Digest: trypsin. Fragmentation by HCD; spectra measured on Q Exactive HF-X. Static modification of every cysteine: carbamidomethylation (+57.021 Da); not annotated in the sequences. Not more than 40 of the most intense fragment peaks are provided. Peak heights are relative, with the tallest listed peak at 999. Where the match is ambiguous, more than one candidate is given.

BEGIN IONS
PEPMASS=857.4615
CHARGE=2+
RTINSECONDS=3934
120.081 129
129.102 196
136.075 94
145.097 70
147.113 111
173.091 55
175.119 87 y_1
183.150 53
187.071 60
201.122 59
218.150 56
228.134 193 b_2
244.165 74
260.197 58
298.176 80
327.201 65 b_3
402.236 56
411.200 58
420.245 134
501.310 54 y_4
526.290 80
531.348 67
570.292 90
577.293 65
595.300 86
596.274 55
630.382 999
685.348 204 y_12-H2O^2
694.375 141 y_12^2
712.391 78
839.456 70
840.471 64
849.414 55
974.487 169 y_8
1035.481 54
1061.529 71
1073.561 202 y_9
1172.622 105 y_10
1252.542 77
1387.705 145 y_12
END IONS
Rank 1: INVSQVVTEQDLVNR
Probability correct: 0.99
Modifications: none; Theoretical neutral mass: 1712.9057 Da; Cleavages seen: 7 of 14; Precursor neutral mass: 1712.908 Da; Order taken from the database: I1-N2, S4-Q5, T8-D11, L12-N14